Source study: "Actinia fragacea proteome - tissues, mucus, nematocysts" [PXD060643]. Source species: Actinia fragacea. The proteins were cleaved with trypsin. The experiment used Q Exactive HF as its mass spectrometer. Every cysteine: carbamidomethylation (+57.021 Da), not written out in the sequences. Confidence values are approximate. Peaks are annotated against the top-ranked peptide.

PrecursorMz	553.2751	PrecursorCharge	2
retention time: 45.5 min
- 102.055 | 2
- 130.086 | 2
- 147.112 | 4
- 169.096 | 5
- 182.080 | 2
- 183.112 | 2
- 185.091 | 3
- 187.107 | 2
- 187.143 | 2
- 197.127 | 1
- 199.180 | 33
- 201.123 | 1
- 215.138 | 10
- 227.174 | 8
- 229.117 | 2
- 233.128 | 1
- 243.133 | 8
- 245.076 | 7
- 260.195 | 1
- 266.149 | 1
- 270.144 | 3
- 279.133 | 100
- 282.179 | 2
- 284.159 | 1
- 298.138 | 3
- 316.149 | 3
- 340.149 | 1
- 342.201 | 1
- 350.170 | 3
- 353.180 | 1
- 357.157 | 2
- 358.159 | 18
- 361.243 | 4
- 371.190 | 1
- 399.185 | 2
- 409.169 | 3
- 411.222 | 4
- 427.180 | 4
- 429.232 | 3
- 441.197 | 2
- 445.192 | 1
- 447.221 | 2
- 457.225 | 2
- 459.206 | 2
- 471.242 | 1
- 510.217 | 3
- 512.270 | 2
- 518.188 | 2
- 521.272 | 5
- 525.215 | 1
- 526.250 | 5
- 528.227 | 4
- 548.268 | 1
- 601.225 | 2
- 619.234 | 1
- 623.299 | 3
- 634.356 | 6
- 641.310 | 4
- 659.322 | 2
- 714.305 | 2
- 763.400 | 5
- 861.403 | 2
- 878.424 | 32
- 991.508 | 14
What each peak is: y1 +Y 182.080, y2 +P 279.133, y3 +A 350.170, y4 +P 447.221, y5 +T 548.268, b2 +LE 243.133, b3 +D 358.159, b4 +V 457.225, b6 +TT 659.322, b3-H2O 340.149, b6-H2O 641.310, a2 215.138, a4 429.232, int(PA) 169.096, int(VT-H2O) 183.112, int(VT) 201.123, int(ED) 245.076, int(PAP) 266.149, int(TPA) 270.144, int(DVT-H2O) 298.138, int(DVT) 316.149, int(TTPA) 371.190, int(EDVT) 445.192, imm(E) 102.055
Suggested sequence: LEDVTTPAPY [99%]
PTMs: none; Formula: C50H76N10O18; Calculated mass: 1104.5339 Da; Precursor error: +1.6 ppm; Explained intensity: 51%; Bond coverage: 8 of 9; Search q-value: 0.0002; Measured neutral mass: 1104.536 Da; Order taken from the database: L1-E2